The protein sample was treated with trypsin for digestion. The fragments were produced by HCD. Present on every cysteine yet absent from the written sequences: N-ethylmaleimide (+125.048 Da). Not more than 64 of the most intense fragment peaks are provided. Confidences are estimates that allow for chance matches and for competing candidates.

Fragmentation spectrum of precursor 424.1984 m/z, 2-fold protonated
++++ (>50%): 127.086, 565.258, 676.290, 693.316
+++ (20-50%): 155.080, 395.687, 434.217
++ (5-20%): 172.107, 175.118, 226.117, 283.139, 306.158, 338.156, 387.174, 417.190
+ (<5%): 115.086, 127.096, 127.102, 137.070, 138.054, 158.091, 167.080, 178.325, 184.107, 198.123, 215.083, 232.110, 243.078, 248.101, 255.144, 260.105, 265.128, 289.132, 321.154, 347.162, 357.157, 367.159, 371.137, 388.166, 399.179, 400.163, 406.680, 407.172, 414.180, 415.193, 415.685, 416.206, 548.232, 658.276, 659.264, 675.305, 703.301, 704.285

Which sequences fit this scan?
GPQMQMR (confidence 0.99)

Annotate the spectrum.
ion	m/z
y4	565.26
y5	693.32
a2	127.09
y5-NH3	676.29
y6²⁺	395.69
y3	434.22
b2	155.08
y1	175.12
y2	306.16
y6-NH3²⁺	387.17
b3	283.14
internal PQ	226.12
y3-NH3	417.19
y2-NH3	289.13
internal QM	260.11
parent-NH3²⁺	415.69
b3-H2O	265.13
y4-NH3	548.23
y1-NH3	158.09
b4	414.18
parent-H2O²⁺	415.19
a3	255.14
y3-H2O	416.21
internal PQ-CO	198.12
b2-H2O	137.07
y5²⁺	347.16
internal QM-CO	232.11
internal QMQ	388.17
internal PQM	357.16

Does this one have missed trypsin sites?
None.